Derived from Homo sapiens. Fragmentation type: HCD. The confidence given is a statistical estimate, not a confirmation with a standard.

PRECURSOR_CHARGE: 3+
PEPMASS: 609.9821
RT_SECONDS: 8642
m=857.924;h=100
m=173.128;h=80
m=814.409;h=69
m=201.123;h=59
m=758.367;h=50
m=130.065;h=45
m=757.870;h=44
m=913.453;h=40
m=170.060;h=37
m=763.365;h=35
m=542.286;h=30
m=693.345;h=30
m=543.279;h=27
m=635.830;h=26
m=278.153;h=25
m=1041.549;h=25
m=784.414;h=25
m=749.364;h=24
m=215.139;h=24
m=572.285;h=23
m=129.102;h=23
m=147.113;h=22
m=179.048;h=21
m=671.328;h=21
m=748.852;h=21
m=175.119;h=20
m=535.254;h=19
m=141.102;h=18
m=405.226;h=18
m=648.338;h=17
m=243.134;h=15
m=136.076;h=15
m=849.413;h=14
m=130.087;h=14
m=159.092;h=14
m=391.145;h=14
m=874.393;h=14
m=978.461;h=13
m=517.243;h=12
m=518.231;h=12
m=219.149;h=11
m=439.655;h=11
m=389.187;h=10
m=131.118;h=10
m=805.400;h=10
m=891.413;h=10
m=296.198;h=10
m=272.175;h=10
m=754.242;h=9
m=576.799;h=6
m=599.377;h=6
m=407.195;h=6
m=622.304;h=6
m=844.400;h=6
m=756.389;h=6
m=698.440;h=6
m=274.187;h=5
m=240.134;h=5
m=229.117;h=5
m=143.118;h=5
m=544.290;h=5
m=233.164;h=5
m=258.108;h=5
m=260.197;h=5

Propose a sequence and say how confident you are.
#1 ISLEDTQKELEHMVR (confidence 99%)

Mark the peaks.
173.128 → a2
175.119 → y1
201.123 → b2
215.139 → internal LE-CO
243.134 → internal LE
274.187 → y2
296.198 → b3-H2O
405.226 → y3
542.286 → y4
572.285 → y14(3+)
576.799 → y9-NH3(2+)
635.830 → y10(2+)
671.328 → y5
693.345 → y11(2+)
757.870 → y12(2+)
758.367 → y12(2+) 13C
784.414 → y6
805.400 → y13-H2O(2+)
814.409 → y13(2+)
849.413 → y14-NH3(2+)
857.924 → y14(2+)
913.453 → y7
1041.549 → y8